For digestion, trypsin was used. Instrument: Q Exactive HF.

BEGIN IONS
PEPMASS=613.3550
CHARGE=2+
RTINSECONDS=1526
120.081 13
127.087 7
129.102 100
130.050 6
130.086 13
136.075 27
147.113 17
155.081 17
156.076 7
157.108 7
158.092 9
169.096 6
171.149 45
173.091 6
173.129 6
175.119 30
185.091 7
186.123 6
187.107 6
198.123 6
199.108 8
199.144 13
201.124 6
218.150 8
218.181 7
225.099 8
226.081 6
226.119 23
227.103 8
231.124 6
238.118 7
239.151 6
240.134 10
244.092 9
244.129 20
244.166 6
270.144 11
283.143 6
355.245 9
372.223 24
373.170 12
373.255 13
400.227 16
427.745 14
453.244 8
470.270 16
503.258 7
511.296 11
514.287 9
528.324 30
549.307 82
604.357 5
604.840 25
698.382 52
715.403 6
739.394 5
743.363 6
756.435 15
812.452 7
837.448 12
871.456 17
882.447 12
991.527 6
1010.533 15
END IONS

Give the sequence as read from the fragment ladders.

For precursor m/z 613.3550 and charge 2+: neutral mass 1224.695 Da.

y series, reading in from the C-terminus, initial value water plus a proton (19.018):
y1 147.113: +128.095 = K
y2 218.150: +71.037 = A
y4 372.223: +154.073 = perhaps G + P (order unknown)
y5 528.324: +156.101 = R
y7 756.435: +228.111 = perhaps D + L/I, or E + V, or M + P (order unknown)
y8 871.456: +115.021 = D
What is left from the last y ion to MH+: 354.25 = a gap that this step does not resolve

b series | from N-terminus | start H+ (1.007):
b2 199.144: +198.137 = a mass that would fit V + V
b3 355.245: +156.101 = R
b4 470.270: +115.025 = D
b6 698.382: +228.112 = perhaps D + L/I, or E + V, or M + P (order unknown)

So far the sequence reads (198.137 Da)RD(228.112 Da)R(154.073 Da)AK, with masses in place of the unread parts.

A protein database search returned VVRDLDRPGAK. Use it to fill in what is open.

198.137: VV, 198.137 by calculation
228.112: LD, 228.111 by calculation
154.073: PG, 154.074 by calculation
The peptide's calculated mass is 1224.694 Da.

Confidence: confident, 99%
Annotation: 129.102 [y1-H2O], 698.382 [b6], 171.149 [a2], 528.324 [y5], 604.840 [precursor-NH3++], 372.223 [y4], 226.119 [internal-PGA], 871.456 [y8], 147.113 [y1], 470.270 [b4], 756.435 [y7], 1010.533 [y9-NH3], 427.745 [b7++], 199.144 [b2], 130.086 [y1-NH3], 511.296 [y5-NH3], 514.287 [y9++], 355.245 [b3], 218.150 [y2], 453.244 [b4-NH3], 991.527 [b9-NH3], 201.124 [y2-NH3]